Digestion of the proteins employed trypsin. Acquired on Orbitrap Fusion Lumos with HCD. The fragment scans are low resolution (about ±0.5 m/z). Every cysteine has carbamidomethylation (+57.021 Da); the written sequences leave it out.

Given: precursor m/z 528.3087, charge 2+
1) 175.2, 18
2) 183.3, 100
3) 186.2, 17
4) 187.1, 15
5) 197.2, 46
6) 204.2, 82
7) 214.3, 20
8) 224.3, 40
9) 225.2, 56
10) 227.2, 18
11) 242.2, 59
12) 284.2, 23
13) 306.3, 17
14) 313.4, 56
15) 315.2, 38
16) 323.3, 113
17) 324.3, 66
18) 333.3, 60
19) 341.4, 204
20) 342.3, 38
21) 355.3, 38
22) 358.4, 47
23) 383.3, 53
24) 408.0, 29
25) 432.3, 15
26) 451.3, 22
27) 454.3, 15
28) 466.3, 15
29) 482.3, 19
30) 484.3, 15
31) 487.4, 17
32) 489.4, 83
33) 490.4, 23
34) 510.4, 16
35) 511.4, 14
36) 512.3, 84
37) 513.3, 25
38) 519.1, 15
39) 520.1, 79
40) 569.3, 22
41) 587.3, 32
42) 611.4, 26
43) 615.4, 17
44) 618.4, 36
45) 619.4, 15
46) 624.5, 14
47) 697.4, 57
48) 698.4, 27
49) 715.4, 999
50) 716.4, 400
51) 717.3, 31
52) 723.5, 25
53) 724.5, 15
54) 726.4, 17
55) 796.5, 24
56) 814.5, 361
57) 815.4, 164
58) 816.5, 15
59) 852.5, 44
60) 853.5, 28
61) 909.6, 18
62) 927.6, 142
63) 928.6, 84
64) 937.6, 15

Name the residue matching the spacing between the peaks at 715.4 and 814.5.
The gap amounts to 99.1; the matching residue is valine (V) at residue mass 99.1.

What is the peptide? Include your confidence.
KLVPEGVEGK - 99%

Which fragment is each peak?
  204.2 y2
  224.3 b2-H2O
  225.2 b2-NH3
  242.2 b2
  313.4 a3
  315.2 y3-H2O
  323.3 b3-H2O
  333.3 y3
  341.4 b3
  358.4 y7^2
  408.0 y8^2
  489.4 y5
  490.4 y5 iso1
  618.4 y6
  619.4 y6 iso1
  624.5 b6
  697.4 y7-H2O
  715.4 y7
  716.4 y7 iso1
  723.5 b7
  724.5 b7 iso1
  796.5 y8-H2O
  814.5 y8
  815.4 y8 iso1
  852.5 b8
  853.5 b8 iso1
  927.6 y9
  928.6 y9 iso1

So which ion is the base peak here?
The peak at m/z 715.4 is y7: the last 7 residues (PEGVEGK), charge 1+.

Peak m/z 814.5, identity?
The ion y8 accounts for m/z 814.5: the last 8 residues (VPEGVEGK), charge 1+.

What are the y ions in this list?
y2, y3, y5, y6, y7, y8 and y9.